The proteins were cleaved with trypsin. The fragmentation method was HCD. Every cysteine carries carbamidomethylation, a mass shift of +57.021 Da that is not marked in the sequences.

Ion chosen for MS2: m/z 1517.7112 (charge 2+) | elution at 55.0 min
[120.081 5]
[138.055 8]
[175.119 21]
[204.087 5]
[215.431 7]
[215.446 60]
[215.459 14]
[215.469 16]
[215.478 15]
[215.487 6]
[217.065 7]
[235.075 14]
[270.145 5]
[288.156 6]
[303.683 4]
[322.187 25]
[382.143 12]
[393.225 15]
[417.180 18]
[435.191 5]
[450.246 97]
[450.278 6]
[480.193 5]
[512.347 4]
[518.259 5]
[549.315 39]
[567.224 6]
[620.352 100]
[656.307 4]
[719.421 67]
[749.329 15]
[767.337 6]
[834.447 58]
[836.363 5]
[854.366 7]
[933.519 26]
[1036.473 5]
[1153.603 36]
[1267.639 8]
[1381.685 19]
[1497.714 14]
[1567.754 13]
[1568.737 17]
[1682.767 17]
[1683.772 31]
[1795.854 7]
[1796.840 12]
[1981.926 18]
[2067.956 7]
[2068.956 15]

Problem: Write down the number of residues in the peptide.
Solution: Residues: 29.

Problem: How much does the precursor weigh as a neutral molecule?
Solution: 3033.408 Da; that is (m/z − 1.00728) times 2.

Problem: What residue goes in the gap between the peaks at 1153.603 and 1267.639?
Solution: The separation is 114.036, consistent with asparagine (N) at residue mass 114.043.

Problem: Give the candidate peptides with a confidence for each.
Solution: SLSM(+15.99)FGQSISGQIDADNNGYVDVAVGAFR
Estimated confidence: 0.99

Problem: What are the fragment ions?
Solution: 120.081 (immonium F) | 175.119 (y(1)+) | 217.065 (int. SM(+15.99)-H2O) | 235.075 (int. SM(+15.99)) | 270.145 (b(3)-H2O+) | 288.156 (b(3)+) | 322.187 (y(2)+) | 382.143 (int. SM(+15.99)F) | 393.225 (y(3)+) | 417.180 (b(4)-H2O+) | 435.191 (b(4)+) | 450.246 (y(4)+) | 480.193 (int. M(+15.99)FGQ) | 518.259 (b(5)-CH4SO+) | 549.315 (y(5)+) | 620.352 (y(6)+) | 719.421 (y(7)+) | 749.329 (b(7)-H2O+) | 767.337 (b(7)+) | 834.447 (y(8)+) | 836.363 (b(8)-H2O+) | 854.366 (b(8)+) | 933.519 (y(9)+) | 1036.473 (b(10)-H2O+) | 1153.603 (y(11)+) | 1267.639 (y(12)+) | 1381.685 (y(13)+) | 1567.754 (y(15)+) | 1682.767 (y(16)+) | 1683.772 (y(16)+ isotope) | 1795.854 (y(17)+) | 2067.956 (y(20)+) | 2068.956 (y(20)+ isotope)

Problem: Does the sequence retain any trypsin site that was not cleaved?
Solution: There are none.

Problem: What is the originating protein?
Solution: Integrin alpha-4 (ITGA4, P13612, Homo sapiens), residues 426 to 454.